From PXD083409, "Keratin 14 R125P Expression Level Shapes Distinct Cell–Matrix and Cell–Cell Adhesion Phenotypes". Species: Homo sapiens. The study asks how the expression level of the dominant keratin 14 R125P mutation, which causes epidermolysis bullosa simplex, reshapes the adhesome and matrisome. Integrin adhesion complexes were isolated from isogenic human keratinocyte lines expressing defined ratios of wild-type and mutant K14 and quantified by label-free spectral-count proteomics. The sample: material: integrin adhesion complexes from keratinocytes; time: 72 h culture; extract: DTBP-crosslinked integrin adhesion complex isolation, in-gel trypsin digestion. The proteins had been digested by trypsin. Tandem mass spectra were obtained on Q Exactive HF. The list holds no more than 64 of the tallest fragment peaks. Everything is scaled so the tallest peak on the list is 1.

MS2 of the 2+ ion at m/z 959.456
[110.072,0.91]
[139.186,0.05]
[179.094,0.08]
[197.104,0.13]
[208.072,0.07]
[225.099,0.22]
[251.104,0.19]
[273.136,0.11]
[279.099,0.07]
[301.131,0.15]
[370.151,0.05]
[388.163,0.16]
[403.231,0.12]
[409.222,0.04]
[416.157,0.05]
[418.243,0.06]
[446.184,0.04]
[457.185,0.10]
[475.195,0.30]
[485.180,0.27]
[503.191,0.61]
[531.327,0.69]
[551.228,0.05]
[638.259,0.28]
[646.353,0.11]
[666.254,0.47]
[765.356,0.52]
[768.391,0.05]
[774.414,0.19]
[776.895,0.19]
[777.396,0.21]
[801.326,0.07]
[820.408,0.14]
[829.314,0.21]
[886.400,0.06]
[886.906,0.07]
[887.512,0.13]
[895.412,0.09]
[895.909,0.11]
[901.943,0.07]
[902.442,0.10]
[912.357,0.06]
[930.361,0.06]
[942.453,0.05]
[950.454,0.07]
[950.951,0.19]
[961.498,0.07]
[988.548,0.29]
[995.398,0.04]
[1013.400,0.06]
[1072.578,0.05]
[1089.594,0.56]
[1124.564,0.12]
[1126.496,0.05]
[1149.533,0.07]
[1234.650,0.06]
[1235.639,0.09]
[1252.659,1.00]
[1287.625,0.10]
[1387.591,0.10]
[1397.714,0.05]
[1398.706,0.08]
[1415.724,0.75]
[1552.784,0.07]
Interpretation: DYSHYYTTIQDLRDK [0.99]
Formula: C85H124N22O29
Calculated monoisotopic mass: 1916.8905 Da
Explained intensity: 84%
Bonds covered: 12 of 14
From protein: Keratin, type I cytoskeletal 19 (KRT19, P08727)
Position in protein: 126-140
Organism: Homo sapiens
Marked peaks: 110.072 (imm H), 197.104 (internal SH-CO), 225.099 (internal SH), 251.104 (a2), 273.136 (internal HY-CO), 279.099 (b2), 301.131 (internal HY), 370.151 (internal YSH-H2O), 388.163 (internal YSH), 418.243 (y3), 475.195 (a4), 485.180 (b4-H2O), 503.191 (b4), 531.327 (y4), 551.228 (internal YSHY), 638.259 (a5), 646.353 (y5), 666.254 (b5), 774.414 (y6), 776.895 (y12++), 777.396 (y12++ isotope), 801.326 (a6), 820.408 (y13++), 829.314 (b6), 886.400 (b14++), 886.906 (b14++ isotope), 901.943 (y14++), 902.442 (y14++ isotope), 912.357 (b7-H2O), 930.361 (b7), 950.454 (p-H2O++), 950.951 (p-NH3++), 988.548 (y8), 1013.400 (b8-H2O), 1072.578 (y9-NH3), 1089.594 (y9), 1126.496 (b9-H2O), 1234.650 (y10-H2O), 1235.639 (y10-NH3), 1252.659 (y10), 1387.591 (b11), 1397.714 (y11-H2O), 1398.706 (y11-NH3), 1415.724 (y11), 1552.784 (y12)